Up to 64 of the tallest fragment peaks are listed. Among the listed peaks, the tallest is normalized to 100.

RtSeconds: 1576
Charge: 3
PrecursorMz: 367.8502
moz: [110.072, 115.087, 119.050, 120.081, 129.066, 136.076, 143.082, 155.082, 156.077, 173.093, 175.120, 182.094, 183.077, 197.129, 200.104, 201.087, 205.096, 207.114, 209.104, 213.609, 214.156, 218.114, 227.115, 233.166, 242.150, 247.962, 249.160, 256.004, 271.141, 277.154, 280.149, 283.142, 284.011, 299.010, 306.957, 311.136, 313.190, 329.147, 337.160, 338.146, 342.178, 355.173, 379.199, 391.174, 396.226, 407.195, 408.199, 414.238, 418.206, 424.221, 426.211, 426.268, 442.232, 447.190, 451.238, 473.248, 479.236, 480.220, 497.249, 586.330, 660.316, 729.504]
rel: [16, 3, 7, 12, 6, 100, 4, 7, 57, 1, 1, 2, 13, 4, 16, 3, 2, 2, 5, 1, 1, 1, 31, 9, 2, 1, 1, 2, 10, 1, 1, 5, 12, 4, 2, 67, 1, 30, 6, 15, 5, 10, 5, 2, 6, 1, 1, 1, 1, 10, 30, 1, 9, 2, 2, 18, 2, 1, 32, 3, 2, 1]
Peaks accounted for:
  110.07 imm. H
  115.09 int AA-CO
  136.08 imm. Y
  143.08 int AA
  156.08 y_1
  173.09 a_2
  183.08 b_2-H2O
  200.10 int AQ
  201.09 b_2
  205.10 y_4-NH3++
  209.10 y_2-H2O
  213.61 y_4++
  214.16 int QL-CO
  227.12 y_2
  242.15 int QL
  249.16 int LY-CO
  271.14 int AAQ
  277.15 int LY
  311.14 b_3-H2O
  313.19 int AQL
  329.15 b_3
  337.16 y_3-H2O
  338.15 y_3-NH3
  342.18 int AAQA
  355.17 y_3
  408.20 y_4-H2O
  414.24 a_4
  424.22 b_4-H2O
  426.21 y_4
  442.23 b_4
  480.22 y_5-NH3
  497.25 y_5
  660.32 y_6
Match: EAQLYAAQAH
Conf.: 0.99
Mods: none; Theoretical neutral mass: 1100.5251 Da; Protein match: Nuclear autoantigenic sperm protein (NASP, P49321); Residues: 536-545; Taxon: Homo sapiens; Observed mass: 1100.529 Da

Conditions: Taxon: Homo sapiens. For these spectra the fragmentation method was HCD.